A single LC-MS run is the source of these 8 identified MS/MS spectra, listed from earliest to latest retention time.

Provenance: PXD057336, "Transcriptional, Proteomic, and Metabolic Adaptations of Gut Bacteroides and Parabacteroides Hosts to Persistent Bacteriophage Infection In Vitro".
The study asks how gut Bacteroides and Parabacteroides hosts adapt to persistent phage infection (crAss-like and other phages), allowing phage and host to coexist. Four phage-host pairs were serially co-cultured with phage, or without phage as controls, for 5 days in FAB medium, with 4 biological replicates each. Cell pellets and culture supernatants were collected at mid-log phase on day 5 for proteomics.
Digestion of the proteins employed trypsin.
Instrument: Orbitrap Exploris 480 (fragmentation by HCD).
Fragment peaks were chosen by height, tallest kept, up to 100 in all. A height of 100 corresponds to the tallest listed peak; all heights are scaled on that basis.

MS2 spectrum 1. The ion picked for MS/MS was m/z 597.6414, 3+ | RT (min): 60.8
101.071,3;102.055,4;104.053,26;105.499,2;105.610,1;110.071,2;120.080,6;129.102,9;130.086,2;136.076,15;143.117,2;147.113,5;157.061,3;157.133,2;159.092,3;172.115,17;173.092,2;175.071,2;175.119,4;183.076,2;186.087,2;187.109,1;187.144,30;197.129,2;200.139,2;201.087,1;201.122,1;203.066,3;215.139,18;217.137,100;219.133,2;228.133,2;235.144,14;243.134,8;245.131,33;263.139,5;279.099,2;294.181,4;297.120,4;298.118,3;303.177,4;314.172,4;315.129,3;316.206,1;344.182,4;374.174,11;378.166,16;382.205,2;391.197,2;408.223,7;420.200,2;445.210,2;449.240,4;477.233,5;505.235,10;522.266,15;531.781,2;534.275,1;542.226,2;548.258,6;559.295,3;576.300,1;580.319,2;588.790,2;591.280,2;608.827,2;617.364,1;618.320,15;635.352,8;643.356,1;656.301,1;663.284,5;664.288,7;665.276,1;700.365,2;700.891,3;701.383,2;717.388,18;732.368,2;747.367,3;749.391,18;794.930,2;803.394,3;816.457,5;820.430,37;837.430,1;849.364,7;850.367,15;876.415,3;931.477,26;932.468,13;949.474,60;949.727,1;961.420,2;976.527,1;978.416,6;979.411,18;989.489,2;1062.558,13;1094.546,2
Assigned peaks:
| m/z | ion |
|---|---|
| 102.06 | immonium E |
| 175.07 | a2 |
| 175.12 | y1 |
| 203.07 | b2 |
| 559.30 | y10^2 |
| 591.28 | y5 |
| 608.83 | y11^2 |
| 700.89 | y13^2 |
| 747.37 | y7 |
| 794.93 | y15^2 |
| 876.42 | y8 |
| 989.49 | y9 |
Putative peptide: SDSTALVKLEGVDTAER 90%
Protein: Ribosome maturation factor RimM (rimM, A0A412YD55)
Residues the ladder does not order: S1-D2, S3-T4, A5-L6, G11-V12, D13-E16
Probable co-eluting peptide: VYDVVISDGAR (2+), giving b2 263.14, y3 303.18, b3 378.17, b4 477.23, y5 505.24, b5 576.30, y6 618.32, y7 717.39, y8 816.46, y10 1094.55

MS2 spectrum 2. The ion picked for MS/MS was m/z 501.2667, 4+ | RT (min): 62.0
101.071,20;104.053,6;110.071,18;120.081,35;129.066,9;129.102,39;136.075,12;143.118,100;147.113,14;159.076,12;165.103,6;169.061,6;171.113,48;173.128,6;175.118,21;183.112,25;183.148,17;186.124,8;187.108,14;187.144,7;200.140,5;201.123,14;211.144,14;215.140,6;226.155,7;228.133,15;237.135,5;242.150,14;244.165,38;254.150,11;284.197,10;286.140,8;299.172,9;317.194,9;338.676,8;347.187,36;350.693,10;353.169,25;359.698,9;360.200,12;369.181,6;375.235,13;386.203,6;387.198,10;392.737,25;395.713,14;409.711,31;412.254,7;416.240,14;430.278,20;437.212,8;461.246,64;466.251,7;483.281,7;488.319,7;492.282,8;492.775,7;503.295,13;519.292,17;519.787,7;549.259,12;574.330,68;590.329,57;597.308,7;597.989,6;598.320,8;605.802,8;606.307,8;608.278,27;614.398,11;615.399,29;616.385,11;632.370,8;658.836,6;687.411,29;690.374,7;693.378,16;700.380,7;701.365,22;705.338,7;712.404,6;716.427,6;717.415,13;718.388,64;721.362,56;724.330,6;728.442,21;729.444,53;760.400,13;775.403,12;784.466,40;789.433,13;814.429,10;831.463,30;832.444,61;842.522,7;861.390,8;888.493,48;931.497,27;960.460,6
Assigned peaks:
| m/z | ion |
|---|---|
| 101.07 | immonium Q |
| 110.07 | immonium H |
| 120.08 | immonium F |
| 175.12 | y1 |
| 183.11 | a2 |
| 437.21 | y3 |
| 549.26 | y9^2 |
| 597.99 | y16^3 |
| 598.32 | y16^3 M+1 |
| 605.80 | y10^2 |
| 606.31 | y10^2 M+1 |
| 724.33 | y6 |
| 760.40 | y13^2 |
| 861.39 | y7 |
| 960.46 | y8 |
Putative peptide: (pyro)-QVSGKPLVIHVHATDFDR 90%
Residues the ladder does not order: Q1-V2, S3-K5, P6-V8, A13-D15, F16-D17
Probable co-eluting peptide: LGIQAFQPK (2+), giving y1 147.11, b2 171.11, y2 244.17, b3 284.20, b4 412.25, y4 519.29, y5 590.33, y6 718.39, y8 888.49

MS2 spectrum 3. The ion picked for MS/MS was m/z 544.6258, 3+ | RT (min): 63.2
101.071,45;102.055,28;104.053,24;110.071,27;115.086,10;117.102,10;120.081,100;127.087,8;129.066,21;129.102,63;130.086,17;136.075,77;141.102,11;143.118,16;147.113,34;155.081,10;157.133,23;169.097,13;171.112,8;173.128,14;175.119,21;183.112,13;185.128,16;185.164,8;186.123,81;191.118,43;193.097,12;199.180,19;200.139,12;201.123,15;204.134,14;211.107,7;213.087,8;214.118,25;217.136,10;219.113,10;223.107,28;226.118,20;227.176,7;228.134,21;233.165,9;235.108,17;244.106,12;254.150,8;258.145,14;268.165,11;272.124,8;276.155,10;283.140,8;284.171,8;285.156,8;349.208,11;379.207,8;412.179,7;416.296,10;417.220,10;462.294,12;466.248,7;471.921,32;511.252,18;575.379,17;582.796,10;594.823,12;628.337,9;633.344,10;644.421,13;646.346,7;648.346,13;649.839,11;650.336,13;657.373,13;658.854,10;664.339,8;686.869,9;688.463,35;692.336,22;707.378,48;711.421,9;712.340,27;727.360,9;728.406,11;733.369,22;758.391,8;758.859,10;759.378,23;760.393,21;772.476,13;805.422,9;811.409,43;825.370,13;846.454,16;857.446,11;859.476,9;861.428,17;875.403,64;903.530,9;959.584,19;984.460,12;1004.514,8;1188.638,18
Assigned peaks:
| m/z | ion |
|---|---|
| 101.07 | immonium Q |
| 102.06 | immonium E |
| 104.05 | immonium M |
| 120.08 | immonium F |
| 129.10 | y1-18 |
| 130.09 | y1-17 |
| 147.11 | y1 |
| 191.12 | a2 |
| 200.14 | y3-17^2 |
| 219.11 | b2 |
| 283.14 | int(PQG) |
| 412.18 | int(PQGE) |
| 416.30 | y3 |
| 471.92 | y12^3 |
| 511.25 | int(PQGEV) |
| 594.82 | y10^2 |
| 650.34 | y11-17^2 |
| 658.85 | y11^2 |
| 707.38 | y12^2 |
| 1188.64 | y10 |
Putative peptide: AFPQGEVMQEVIRK 99%
Residues the ladder does not order: A1-F2, G5-V11, I12-R13

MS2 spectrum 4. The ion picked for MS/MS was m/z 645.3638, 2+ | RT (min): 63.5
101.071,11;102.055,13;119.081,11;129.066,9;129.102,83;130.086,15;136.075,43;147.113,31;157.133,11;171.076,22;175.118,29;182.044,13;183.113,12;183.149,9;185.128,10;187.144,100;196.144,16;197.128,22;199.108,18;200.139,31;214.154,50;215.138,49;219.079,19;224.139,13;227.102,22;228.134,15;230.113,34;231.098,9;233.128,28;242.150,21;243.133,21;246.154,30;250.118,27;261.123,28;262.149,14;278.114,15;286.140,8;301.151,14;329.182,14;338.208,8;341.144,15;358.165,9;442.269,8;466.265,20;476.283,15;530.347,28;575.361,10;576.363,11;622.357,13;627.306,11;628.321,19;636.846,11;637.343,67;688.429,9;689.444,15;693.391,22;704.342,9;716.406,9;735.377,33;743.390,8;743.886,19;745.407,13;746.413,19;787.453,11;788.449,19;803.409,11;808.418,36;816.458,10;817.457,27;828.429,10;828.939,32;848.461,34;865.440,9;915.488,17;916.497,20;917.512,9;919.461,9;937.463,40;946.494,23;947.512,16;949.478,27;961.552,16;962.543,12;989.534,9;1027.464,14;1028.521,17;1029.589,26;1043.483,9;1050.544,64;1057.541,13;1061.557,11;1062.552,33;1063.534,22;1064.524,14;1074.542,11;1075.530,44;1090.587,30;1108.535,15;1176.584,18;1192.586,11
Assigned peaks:
| m/z | ion |
|---|---|
| 102.06 | immonium E |
| 175.12 | y1 |
| 183.11 | b2-17 |
| 200.14 | b2 |
| 246.15 | y2 |
| 329.18 | b3 |
| 442.27 | b4 |
| 636.85 | parent-17^2 |
| 735.38 | y6 |
| 816.46 | b7 |
| 848.46 | y7 |
| 961.55 | y8 |
| 1090.59 | y9 |
Putative peptide: AKEILFNIDAR 90%
Residues the ladder does not order: A1-K2, F6-N7, I8-D9
Probable co-eluting peptide: QILEDAGVGYVK (2+), giving y1 147.11, b2 242.15, y4 466.27, y6 622.36, y7 693.39, y8 808.42, y9 937.46, y10 1050.54

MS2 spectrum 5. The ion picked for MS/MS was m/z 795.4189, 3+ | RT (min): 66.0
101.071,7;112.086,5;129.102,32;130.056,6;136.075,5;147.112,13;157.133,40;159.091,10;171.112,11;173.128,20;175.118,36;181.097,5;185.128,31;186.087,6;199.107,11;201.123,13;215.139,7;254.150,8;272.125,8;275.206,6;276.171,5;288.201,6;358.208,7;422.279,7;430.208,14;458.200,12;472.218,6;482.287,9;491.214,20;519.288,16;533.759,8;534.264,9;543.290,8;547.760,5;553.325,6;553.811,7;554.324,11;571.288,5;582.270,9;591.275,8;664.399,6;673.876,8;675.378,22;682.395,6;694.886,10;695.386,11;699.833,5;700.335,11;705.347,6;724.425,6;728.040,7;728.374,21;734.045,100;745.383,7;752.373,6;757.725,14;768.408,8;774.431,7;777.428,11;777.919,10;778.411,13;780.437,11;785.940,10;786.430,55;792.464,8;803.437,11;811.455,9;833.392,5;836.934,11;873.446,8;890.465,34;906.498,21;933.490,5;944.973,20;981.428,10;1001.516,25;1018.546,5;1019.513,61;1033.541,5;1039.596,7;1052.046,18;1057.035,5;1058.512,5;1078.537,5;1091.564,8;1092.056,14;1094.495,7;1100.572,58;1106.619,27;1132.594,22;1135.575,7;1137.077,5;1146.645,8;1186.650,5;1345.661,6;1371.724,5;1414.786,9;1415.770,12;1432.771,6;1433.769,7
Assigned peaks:
| m/z | ion |
|---|---|
| 101.07 | immonium Q |
| 129.10 | y1-18 |
| 147.11 | y1 |
| 157.13 | a2 |
| 185.13 | b2 |
| 275.21 | y2 |
| 422.28 | y3 |
| 553.81 | y9^2 |
| 664.40 | y5 |
| 734.05 | y19^3 |
| 757.73 | y20^3 |
| 768.41 | y13^2 |
| 792.46 | y6 |
| 836.93 | y14^2 |
| 906.50 | y7 |
| 944.97 | y16^2 |
| 1001.52 | y17^2 |
| 1052.05 | y18^2 |
| 1091.56 | y19-18^2 |
| 1092.06 | y19-17^2 |
| 1100.57 | y19^2 |
| 1106.62 | y9 |
Putative peptide: IAPTLSEHSDNISLNQELFKK 99%
Residues the ladder does not order: S6-E7, S9-I12, S13-L14, E17-L18
Probable co-eluting peptide: VGDWIESQGVSGTVR (2+), giving y1 175.12, b3 272.13, b4 458.20, y5 519.29, b5 571.29, y7 675.38, y8 803.44, y9 890.47, y10 1019.51, y11 1132.59

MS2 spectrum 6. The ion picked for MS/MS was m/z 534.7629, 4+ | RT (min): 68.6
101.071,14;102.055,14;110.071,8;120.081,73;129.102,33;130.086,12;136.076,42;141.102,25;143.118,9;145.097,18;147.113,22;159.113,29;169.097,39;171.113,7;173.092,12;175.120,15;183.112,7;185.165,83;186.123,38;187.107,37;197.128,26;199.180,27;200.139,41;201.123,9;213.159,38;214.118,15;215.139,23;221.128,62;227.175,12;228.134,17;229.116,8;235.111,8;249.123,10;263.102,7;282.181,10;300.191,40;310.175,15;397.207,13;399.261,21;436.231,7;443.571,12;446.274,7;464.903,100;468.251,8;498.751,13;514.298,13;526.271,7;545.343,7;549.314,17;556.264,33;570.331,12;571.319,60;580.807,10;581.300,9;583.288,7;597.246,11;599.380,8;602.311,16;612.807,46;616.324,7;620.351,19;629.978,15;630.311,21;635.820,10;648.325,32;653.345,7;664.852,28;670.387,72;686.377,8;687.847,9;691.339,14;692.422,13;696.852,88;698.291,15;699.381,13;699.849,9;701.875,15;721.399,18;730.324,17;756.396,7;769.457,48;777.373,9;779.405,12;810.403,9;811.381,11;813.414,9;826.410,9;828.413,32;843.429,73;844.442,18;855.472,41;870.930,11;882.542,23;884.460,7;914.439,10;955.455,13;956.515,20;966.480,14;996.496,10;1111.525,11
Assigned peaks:
| m/z | ion |
|---|---|
| 101.07 | immonium Q |
| 110.07 | immonium H |
| 120.08 | immonium F |
| 175.12 | y1 |
| 221.13 | a2 |
| 249.12 | b2 |
| 446.27 | y4 |
| 629.98 | y16^3 |
| 630.31 | y16^3 M+1 |
| 635.82 | y11^2 |
| 691.34 | y12-17^2 |
| 699.85 | y12^2 |
| 756.40 | y13^2 |
| 777.37 | y7 |
| 813.41 | y14^2 |
| 870.93 | y15^2 |
| 914.44 | y8 |
Putative peptide: TFFDNLQLDKHDTDVATR 90%
Residues the ladder does not order: T1-F2, L8-K10, D12-D14, V15-T17
Probable co-eluting peptide: SVIVVGPELR (2+), giving b2 187.11, b3 300.19, b4 399.26, y4 514.30, y5 571.32, y6 670.39, y7 769.46, y8 882.54

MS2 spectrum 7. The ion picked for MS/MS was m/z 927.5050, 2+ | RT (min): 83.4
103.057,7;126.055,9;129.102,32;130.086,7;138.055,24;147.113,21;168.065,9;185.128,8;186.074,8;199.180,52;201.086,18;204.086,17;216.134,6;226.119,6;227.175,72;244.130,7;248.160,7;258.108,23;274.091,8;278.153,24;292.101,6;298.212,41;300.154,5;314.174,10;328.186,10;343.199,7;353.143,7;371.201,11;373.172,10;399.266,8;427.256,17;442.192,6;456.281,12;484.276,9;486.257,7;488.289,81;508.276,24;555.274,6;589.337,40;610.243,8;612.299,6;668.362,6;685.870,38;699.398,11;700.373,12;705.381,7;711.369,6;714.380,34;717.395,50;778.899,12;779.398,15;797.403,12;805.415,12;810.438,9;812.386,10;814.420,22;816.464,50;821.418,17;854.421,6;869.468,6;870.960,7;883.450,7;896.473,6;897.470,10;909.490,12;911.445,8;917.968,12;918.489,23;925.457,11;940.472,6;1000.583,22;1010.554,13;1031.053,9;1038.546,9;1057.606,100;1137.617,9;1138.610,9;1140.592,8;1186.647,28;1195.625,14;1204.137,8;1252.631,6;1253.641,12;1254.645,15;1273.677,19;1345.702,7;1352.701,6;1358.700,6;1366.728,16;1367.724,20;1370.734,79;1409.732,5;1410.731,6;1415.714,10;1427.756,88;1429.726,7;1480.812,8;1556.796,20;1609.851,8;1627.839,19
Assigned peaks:
| m/z | ion |
|---|---|
| 129.10 | y1-18 |
| 130.09 | y1-17 |
| 147.11 | y1 |
| 185.13 | int(LA) |
| 199.18 | a2 |
| 201.09 | int(AE) |
| 227.18 | b2 |
| 258.11 | int(AEG) |
| 278.15 | y2 |
| 298.21 | b3 |
| 427.26 | b4 |
| 442.19 | int(PSEGA) |
| 456.28 | a5 |
| 484.28 | b5 |
| 488.29 | y4 |
| 555.27 | int(PSEGAL) |
| 589.34 | y5 |
| 668.36 | b7 |
| 685.87 | y13^2 |
| 700.37 | y6-17 |
| 705.38 | y14-18^2 |
| 714.38 | y14^2 |
| 717.40 | y6 |
| 778.90 | y15^2 |
| 779.40 | b8-18 |
| 797.40 | b8 |
| 805.42 | y16-18^2 |
| 814.42 | y16^2 |
| 816.46 | y7 |
| 854.42 | b9 |
| 870.96 | y17^2 |
| 897.47 | a10 |
| 925.46 | b10 |
| 1000.58 | y9 |
| 1010.55 | a11 |
| 1038.55 | b11 |
| 1057.61 | y10 |
| 1137.62 | b12 |
| 1186.65 | y11 |
| 1273.68 | y12 |
| 1366.73 | b14 |
| 1367.72 | b14 M+1 |
| 1370.73 | y13 |
| 1409.73 | y14-18 |
| 1410.73 | y14-17 |
| 1427.76 | y14 |
| 1556.80 | y15 |
| 1627.84 | y16 |
Putative peptide: LLAEGPSEGALVQTPIMK 99%
Residues the ladder does not order: P15-I16

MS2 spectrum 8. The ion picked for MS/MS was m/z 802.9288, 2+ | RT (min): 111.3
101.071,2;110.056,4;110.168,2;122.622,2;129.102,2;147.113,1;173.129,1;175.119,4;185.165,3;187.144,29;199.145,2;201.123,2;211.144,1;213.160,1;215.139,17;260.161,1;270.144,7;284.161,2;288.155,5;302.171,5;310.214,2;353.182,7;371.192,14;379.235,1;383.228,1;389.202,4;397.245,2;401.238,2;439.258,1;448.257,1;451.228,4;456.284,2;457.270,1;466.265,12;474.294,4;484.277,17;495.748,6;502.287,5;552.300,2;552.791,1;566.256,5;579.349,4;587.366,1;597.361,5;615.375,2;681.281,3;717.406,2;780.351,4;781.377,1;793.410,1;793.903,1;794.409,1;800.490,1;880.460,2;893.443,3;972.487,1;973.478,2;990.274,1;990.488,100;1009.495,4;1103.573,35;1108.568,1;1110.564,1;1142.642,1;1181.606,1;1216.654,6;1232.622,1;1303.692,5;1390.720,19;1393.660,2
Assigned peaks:
| m/z | ion |
|---|---|
| 173.13 | int(IS-28) |
| 175.12 | y1 |
| 185.17 | int(IV-28) |
| 187.14 | a2 |
| 201.12 | int(IS) |
| 211.14 | int(LP) |
| 213.16 | int(IV) |
| 215.14 | b2 |
| 270.14 | int(ISS-18) |
| 284.16 | b3-18 |
| 288.16 | int(ISS) |
| 302.17 | b3 |
| 310.21 | int(PIV) |
| 371.19 | b4-18 |
| 389.20 | b4 |
| 401.24 | int(ISSI) |
| 451.23 | y3 |
| 474.29 | a5 |
| 484.28 | b5-18 |
| 495.75 | y8^2 |
| 502.29 | b5 |
| 566.26 | y4 |
| 597.36 | b6-18 |
| 615.38 | b6 |
| 681.28 | y5 |
| 780.35 | y6 |
| 794.41 | parent-17^2 |
| 893.44 | y7 |
| 972.49 | y8-18 |
| 990.49 | y8 |
| 1103.57 | y9 |
| 1216.65 | y10 |
| 1303.69 | y11 |
| 1390.72 | y12 |
Putative peptide: TISSILPIVDDFER 99%
Protein: Protein GrpE (grpE, A0A412XUZ5)
Residues the ladder does not order: T1-I2, F12-E13